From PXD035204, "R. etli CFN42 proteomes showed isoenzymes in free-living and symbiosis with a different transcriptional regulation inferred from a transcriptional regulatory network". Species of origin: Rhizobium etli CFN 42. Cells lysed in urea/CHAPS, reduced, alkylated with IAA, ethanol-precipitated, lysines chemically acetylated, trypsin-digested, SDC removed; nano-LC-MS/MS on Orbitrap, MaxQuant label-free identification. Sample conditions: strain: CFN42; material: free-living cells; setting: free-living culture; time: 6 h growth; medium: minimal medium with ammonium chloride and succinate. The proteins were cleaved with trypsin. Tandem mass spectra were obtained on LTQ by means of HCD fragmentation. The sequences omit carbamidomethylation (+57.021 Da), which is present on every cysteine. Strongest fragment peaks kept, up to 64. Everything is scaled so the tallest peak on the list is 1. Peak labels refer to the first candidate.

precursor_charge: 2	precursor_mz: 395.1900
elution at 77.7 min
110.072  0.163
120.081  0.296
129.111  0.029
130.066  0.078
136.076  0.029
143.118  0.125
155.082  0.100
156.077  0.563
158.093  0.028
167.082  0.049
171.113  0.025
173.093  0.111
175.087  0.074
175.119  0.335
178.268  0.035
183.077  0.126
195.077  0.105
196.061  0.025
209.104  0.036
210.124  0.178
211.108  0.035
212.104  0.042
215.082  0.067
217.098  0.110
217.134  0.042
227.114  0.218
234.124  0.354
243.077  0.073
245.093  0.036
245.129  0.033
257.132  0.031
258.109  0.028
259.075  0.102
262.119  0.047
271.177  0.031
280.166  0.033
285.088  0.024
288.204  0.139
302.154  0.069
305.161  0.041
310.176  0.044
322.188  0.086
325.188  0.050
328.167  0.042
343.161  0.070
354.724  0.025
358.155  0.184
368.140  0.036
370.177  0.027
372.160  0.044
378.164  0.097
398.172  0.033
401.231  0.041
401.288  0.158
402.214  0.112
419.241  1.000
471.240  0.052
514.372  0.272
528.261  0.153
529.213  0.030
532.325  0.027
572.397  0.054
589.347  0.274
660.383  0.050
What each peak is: 156.077 [y1], 234.124 [a2], 120.081 [immonium F], 227.114 [y2], 358.155 [y3], 110.072 [immonium H], 528.261 [y5], 302.154 [internal GIM], 471.240 [y4], 262.119 [b2], 209.104 [y2-H2O], 245.093 [b2-NH3]
Proposed peptide: NFGIMAH (confident)
Precursor mass error: +1.9 ppm | Bond coverage: 5 of 6 | Organism: Rhizobium etli | Peptide ends: one end was not made by the enzyme